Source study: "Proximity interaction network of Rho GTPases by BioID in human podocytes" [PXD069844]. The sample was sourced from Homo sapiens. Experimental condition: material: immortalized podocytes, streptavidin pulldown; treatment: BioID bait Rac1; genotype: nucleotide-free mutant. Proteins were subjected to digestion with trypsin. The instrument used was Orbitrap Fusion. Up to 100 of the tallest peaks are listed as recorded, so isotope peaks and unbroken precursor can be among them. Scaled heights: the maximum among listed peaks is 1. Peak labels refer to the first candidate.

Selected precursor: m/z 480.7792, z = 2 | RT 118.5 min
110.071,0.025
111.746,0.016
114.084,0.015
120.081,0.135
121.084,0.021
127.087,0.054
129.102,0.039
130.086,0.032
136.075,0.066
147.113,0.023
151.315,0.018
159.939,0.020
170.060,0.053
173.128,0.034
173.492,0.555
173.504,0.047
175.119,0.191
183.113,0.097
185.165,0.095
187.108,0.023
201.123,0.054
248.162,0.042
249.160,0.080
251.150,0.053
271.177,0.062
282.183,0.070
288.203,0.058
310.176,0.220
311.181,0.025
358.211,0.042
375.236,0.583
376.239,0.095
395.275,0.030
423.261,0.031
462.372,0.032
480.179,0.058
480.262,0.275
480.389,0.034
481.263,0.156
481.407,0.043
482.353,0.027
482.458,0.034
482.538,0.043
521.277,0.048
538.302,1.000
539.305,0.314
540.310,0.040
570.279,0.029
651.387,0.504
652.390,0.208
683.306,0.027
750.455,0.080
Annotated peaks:
y1 +R 175.119
y2 +I 288.203
y3 +S 375.236
y4 +Y 538.302
y5 +L 651.387
y6 +V 750.455
b3 +[Gln->pyro-Glu]-QVV 310.176
b4 +L 423.261
y2-NH3 271.177
y3-NH3 358.211
y4-NH3 521.277
a2 183.113
a3 282.183
internal SI-CO 173.128
internal SI 201.123
Imm-Y 136.075
b3 M+1 311.181
y3 M+1 376.239
y4 M+1 539.305
y4 M+2 540.310
y5 M+1 652.390
Ranking: {"[Gln->pyro-Glu]-QVVLYSIR": "firm"}
PTMs: cyclisation to pyroglutamate on the N-terminus | Error: -0.2 ppm | Share of listed intensity explained: 64% | Cleavages seen: 6 of 7 | Protein: Protein FAM91A1 (FAM91A1, Q658Y4) | Location: 36-43 | Protein's organism: Homo sapiens | Order taken from the database: Q1-V2